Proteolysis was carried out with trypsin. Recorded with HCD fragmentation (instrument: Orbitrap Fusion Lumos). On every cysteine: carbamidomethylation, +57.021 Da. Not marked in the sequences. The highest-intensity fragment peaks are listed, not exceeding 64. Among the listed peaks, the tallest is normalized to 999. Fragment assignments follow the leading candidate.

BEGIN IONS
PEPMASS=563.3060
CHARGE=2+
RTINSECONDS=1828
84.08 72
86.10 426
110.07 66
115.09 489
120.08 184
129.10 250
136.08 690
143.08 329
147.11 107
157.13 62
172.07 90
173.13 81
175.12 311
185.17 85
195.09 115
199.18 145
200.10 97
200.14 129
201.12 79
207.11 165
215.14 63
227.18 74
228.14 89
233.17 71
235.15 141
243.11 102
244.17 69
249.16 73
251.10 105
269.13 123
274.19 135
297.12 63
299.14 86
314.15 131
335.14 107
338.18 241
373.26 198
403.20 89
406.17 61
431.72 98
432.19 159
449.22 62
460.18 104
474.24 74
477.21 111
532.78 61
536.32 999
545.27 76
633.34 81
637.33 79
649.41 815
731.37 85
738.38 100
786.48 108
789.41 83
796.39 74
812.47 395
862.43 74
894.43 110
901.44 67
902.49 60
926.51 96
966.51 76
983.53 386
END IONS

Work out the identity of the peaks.
L/I immonium 86.10, a2 115.09, Y immonium 136.08, b2 143.08, internal GN 172.07, y1 175.12, b3 200.10, internal AGN 243.11, y2 274.19, b4-NH3 297.12, b4 314.15, internal GNY 335.14, y3 373.26, internal AGNY 406.17, a5 449.22, b5-NH3 460.18, b5 477.21, y4 536.32, y5 649.41, y6 812.47, y7 926.51, y8-NH3 966.51, y8 983.53

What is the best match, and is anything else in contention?
AAGNYIYVVR
Conf.: confident, 99%

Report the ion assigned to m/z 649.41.
The ion y5 accounts for m/z 649.41: the last 5 residues (IYVVR), charge 1+.